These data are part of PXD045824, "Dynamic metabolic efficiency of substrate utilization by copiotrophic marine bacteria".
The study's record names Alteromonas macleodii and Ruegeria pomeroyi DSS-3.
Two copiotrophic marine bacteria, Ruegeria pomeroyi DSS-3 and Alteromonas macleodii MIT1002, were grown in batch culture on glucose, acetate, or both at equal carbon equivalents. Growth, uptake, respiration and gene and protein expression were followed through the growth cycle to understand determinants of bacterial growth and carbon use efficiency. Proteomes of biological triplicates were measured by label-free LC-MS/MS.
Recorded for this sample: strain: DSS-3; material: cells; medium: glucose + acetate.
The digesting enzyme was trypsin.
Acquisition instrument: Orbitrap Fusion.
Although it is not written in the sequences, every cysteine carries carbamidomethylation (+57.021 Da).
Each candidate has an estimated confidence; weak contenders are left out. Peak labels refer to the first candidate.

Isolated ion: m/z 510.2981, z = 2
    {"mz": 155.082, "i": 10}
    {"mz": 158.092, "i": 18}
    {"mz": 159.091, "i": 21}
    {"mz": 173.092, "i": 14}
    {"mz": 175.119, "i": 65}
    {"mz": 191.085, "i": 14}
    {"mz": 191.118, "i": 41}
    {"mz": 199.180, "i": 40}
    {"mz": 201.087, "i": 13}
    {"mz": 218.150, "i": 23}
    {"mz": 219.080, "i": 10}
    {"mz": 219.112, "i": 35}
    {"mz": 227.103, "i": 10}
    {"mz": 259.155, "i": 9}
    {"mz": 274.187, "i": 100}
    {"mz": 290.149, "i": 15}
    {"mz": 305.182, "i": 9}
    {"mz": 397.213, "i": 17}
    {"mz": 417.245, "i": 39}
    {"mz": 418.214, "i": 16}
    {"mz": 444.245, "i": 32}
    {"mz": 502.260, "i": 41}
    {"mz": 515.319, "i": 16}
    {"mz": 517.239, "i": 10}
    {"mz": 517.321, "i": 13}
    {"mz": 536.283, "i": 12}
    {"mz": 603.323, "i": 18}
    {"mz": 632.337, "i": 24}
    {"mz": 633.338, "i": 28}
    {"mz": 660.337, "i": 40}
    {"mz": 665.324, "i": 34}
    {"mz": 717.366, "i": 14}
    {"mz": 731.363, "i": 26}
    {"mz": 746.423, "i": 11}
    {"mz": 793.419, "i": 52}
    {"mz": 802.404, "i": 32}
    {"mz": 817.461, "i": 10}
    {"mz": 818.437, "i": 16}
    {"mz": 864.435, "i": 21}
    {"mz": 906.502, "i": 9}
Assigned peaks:
y1-NH3+: 158.092
y1+: 175.119
a2+: 199.180
y2+: 274.187
y6++: 397.213
y4+: 536.283
y5+: 665.324
y6+: 793.419
y7+: 906.502
Likeliest peptide: IIKEFDVR
Reliability: near certain
Mass error: +0.5 ppm | Taxon: Ruegeria pomeroyi | Measured neutral mass: 1018.582 Da | Residues the ladder does not order: F5-D6